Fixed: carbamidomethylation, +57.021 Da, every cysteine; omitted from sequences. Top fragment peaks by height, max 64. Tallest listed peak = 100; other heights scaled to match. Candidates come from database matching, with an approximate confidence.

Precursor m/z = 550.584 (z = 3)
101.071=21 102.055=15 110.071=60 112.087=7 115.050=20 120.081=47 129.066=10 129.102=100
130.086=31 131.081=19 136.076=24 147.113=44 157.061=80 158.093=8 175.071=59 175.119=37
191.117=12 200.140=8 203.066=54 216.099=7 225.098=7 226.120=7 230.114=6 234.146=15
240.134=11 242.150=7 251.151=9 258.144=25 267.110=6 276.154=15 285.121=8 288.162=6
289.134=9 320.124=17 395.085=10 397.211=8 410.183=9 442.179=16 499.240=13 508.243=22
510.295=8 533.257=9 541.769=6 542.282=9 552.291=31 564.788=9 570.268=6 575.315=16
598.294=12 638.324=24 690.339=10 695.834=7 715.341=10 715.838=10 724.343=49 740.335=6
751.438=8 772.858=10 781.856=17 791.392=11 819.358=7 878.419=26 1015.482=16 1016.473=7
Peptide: SDGDFLHSTN[+0.9840]GNKEK
Reliability: 99%
Other candidates: nothing close
Chemical formula: C68H104N20O28
Calculated mass: 1648.7329 Da
Species: Homo sapiens
Observed mass: 1648.730 Da
Peak labels: 102.06 [imm(E)], 110.07 [imm(H)], 120.08 [imm(F)], 129.10 [y1-18], 130.09 [y1-17], 147.11 [y1], 175.07 [a2], 203.07 [b2], 225.10 [HS internal], 251.15 [LH internal], 258.14 [y2-18], 276.15 [y2], 288.16 [y5^2], 320.12 [GDF internal], 499.24 [y9-18^2], 508.24 [y9^2], 564.79 [y10^2], 575.32 [y5], 638.32 [y11^2], 690.34 [y6], 695.83 [y12^2], 715.34 [y13-18^2], 715.84 [y13-17^2], 724.34 [y13^2], 772.86 [y14-18^2], 781.86 [y14^2], 791.39 [y7], 878.42 [y8], 1015.48 [y9]

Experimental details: Material from Homo sapiens was analysed. Experimental condition: strain: primary erythroid progenitor (CFU-E) cells; material: whole cell lysate; clinical group: healthy donor; treatment: unstimulated, growth factor deprived; method: label-free LC-MS/MS, Q Exactive. Protease: trypsin. Fragmentation = HCD.